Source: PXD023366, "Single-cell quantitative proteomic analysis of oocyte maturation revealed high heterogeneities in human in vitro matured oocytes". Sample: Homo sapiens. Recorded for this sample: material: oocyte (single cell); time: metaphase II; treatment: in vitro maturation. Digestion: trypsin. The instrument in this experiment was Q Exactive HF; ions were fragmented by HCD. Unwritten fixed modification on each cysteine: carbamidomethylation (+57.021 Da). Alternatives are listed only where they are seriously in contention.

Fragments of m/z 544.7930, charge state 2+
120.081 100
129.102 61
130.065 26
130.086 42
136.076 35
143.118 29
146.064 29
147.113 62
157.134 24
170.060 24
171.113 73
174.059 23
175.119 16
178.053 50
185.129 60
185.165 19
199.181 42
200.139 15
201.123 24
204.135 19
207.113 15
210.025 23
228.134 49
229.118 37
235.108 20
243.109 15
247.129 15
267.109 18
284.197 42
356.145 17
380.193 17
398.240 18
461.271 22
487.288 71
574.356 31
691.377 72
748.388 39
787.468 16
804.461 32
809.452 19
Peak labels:
mz,ion
147.113,y1 +K
461.271,y4 +NTV
574.356,y5 +I
787.468,y7 +NV
174.059,b1 +[+42.0106]-M
129.102,y1-H2O
130.086,y1-NH3
146.064,a1
Putative peptide: [+42.0106]-MQNVINTVK
Match confidence: 0.99
Formula: C46H81N13O15S
Precursor mass error: +1.7 ppm
Matched intensity: 21%
Bond coverage: 5 of 8
Protein: Ubiquitin-like-conjugating enzyme ATG3 (ATG3, Q9NT62)
Residues: 1-9
Measured neutral mass: 1087.571 Da
Order not shown by the fragments: N3-V4, N6-V8